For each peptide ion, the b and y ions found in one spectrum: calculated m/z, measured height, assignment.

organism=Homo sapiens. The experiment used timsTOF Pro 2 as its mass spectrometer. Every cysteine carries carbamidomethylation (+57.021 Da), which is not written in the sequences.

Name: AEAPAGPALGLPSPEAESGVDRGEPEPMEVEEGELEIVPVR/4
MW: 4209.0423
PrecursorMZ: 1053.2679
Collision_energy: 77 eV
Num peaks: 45
175.119 167 y(1)
201.087 240 b(2)
272.124 416 b(3)
274.187 307 y(2)
369.177 249 b(4)
371.240 999 y(3)
413.263 158 y(7) 2+
440.214 108 b(5)
470.309 719 y(4)
497.235 515 b(6)
583.393 389 y(5)
594.288 167 b(7)
635.338 407 y(11) 2+
665.325 366 b(8)
684.872 344 y(12) 2+
712.435 335 y(6)
778.409 556 b(9)
825.519 366 y(7)
835.431 199 b(10)
863.440 393 y(15) 2+
948.515 199 b(11)
954.562 181 y(8)
976.488 466 y(17) 2+
1011.583 303 y(9)
1045.568 113 b(12)
1130.048 262 b(24) 2+
1132.600 167 b(13)
1140.626 398 y(10)
1147.570 298 y(20) 2+
1243.096 461 b(26) 2+
1254.618 244 y(22) 2+
1269.668 226 y(11)
1357.142 253 b(28) 2+
1368.737 416 y(12)
1426.685 194 y(26) 2+
1429.732 181 b(16)
1471.198 330 b(30) 2+
1497.780 267 y(13)
1535.719 95 b(31) 2+
1539.732 217 y(28) 2+
1558.775 118 b(17)
1631.775 99 y(30) 2+
1693.272 294 b(34) 2+
1814.336 54 b(36) 2+
1916.924 163 b(21)

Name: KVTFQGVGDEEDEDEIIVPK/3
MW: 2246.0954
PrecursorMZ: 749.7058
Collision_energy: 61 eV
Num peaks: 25
244.166 999 y(2)
343.234 999 y(3)
456.318 516 y(4)
476.287 250 b(4)
529.274 604 y(9) 2+
569.402 491 y(5)
604.345 435 b(5)
661.367 524 b(6)
698.445 435 y(6)
760.435 846 b(7)
775.336 395 b(14) 2+
813.472 282 y(7)
817.457 411 b(8)
932.484 306 b(9)
942.514 419 y(8)
1057.541 274 y(9)
1061.526 411 b(10)
1186.584 81 y(10)
1190.569 81 b(11)
1305.596 193 b(12)
1434.638 338 b(13)
1487.675 298 y(13)
1549.665 338 b(14)
1678.708 330 b(15)
1791.792 81 b(16)

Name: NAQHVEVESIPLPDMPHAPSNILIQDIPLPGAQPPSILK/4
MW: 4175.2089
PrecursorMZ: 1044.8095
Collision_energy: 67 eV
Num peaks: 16
340.162 510 b(6) 2+
451.205 398 b(4)
550.273 540 b(5)
609.366 999 y(12) 2+
654.419 520 y(6)
679.316 591 b(6)
765.383 245 b(14) 2+
787.451 235 y(15) 2+
907.427 377 b(8)
994.459 612 b(9)
1007.588 510 y(10)
1107.543 408 b(10)
1189.084 744 b(22) 2+
1217.725 418 y(12)
1302.168 612 b(24) 2+
1529.759 662 b(14)